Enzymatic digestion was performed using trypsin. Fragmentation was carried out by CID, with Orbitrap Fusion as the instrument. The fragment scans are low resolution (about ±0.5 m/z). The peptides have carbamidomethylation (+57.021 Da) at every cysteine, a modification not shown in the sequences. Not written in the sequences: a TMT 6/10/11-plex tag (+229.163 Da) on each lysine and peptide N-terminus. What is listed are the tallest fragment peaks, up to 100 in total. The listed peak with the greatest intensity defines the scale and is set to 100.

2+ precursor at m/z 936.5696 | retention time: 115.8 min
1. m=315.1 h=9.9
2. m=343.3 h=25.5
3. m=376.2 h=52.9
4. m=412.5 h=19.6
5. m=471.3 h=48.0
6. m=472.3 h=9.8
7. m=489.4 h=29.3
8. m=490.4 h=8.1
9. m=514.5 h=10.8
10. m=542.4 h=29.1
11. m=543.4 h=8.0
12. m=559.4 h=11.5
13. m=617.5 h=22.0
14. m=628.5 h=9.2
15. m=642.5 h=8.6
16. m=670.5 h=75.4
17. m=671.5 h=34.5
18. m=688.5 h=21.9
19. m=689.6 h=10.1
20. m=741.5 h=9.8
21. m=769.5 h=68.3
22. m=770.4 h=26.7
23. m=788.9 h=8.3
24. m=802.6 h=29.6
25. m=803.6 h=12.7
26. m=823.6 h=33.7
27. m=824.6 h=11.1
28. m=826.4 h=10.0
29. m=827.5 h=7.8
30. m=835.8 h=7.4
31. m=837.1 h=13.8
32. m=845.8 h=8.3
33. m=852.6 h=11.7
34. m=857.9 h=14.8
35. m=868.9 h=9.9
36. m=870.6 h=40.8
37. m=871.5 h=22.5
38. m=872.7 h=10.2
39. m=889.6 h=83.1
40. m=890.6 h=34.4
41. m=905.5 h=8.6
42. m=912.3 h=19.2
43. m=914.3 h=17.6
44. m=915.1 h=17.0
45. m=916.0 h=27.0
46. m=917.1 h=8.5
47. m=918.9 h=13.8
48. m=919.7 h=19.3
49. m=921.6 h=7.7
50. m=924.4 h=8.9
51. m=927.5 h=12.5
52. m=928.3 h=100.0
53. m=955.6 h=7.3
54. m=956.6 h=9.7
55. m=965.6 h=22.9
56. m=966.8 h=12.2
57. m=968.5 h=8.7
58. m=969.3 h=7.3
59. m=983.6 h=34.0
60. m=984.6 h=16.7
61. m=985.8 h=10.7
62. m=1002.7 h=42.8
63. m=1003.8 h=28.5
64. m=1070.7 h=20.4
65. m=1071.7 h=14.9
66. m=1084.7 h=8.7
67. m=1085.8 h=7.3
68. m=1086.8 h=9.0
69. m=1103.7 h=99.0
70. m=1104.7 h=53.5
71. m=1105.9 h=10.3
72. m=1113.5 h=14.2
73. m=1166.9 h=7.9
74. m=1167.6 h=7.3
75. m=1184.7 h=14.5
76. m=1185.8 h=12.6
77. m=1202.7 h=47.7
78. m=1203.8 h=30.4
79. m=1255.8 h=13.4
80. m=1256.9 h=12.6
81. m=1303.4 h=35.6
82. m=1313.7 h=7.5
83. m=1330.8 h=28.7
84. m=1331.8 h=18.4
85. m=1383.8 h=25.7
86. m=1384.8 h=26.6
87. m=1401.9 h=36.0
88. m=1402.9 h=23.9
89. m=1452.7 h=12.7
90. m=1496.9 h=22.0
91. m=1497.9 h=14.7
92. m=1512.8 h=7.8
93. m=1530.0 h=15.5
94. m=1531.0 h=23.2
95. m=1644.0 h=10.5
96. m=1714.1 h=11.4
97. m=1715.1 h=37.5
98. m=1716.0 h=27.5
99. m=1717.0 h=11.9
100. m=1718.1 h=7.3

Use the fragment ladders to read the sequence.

Charge 2+ and m/z 936.5696 put the neutral mass of the precursor at 1871.125 Da.

Starting from water plus a proton (19.018), the y series reads from the C-terminus:
y1 376.2: +357.2 = K(+229.16)
y2 489.4: +113.2 = L/I
y3 617.5: +128.1 = Q
y4 688.5: +71.0 = A
y5 802.6: +114.1 = N
y6 889.6: +87.0 = S
y7 1002.7: +113.1 = L/I
y8 1103.7: +101.0 = T
y9 1202.7: +99.0 = V
y10 1330.8: +128.1 = Q
y11 1401.9: +71.1 = A
y12 1530.0: +128.1 = Q
Mass difference, last y ion to MH+: 342.1 = L/I with the terminal +229.16

From the N-terminus, the b series, with one proton (1.007) as its origin:
b1 343.3: +342.3 = L/I with the terminal +229.16
b2 471.3: +128.0 = Q
b3 542.4: +71.1 = A
b4 670.5: +128.1 = Q
b5 769.5: +99.0 = V
b6 870.6: +101.1 = T
b7 983.6: +113.0 = L/I
b8 1070.7: +87.1 = S
b9 1184.7: +114.0 = N
b10 1255.8: +71.1 = A
b11 1383.8: +128.0 = Q
b12 1496.9: +113.1 = L/I
Taking water and the last b ion from MH+ leaves 357.2 = K(+229.16)

LQAQVTLSNAQLK, calculated mass 1871.125 Da, is the peptide that was matched. The ladders do not distinguish L from I.

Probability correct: 0.99
Annotated peaks: y8 1103.7 | y6 889.6 | b4 670.5 | b5 769.5 | y8 iso1 1104.7 | y1 376.2 | b2 471.3 | y9 1202.7 | y7 1002.7 | b6 870.6 | y11 1401.9 | b4 iso1 671.5 | y6 iso1 890.6 | b7 983.6 | y9 iso1 1203.8 | y5 802.6 | y2 489.4 | b3 542.4 | y10 1330.8 | y7 iso1 1003.8 | b5 iso1 770.4 | y11-NH3 1384.8 | b11 1383.8 | b1 343.3 | y11 iso1 1402.9 | b7-H2O 965.6 | y3 617.5 | b12 1496.9 | y4 688.5 | b8 1070.7 | y10 iso1 1331.8 | y12 1530.0 | b8 iso1 1071.7 | b12 iso1 1497.9 | b9 1184.7 | b10 1255.8 | y5 iso1 803.6 | b10 iso1 1256.9 | p-H2O²⁺ 927.5 | b7-H2O iso1 966.8 | b6-H2O 852.6 | a3 514.5 | y4 iso1 689.6 | a5 741.5 | a4 642.5 | y2 iso1 490.4 | b3 iso1 543.4 | y12-NH3 1512.8 | y10-NH3 1313.7 | b9-NH3 1167.6 | a7 955.6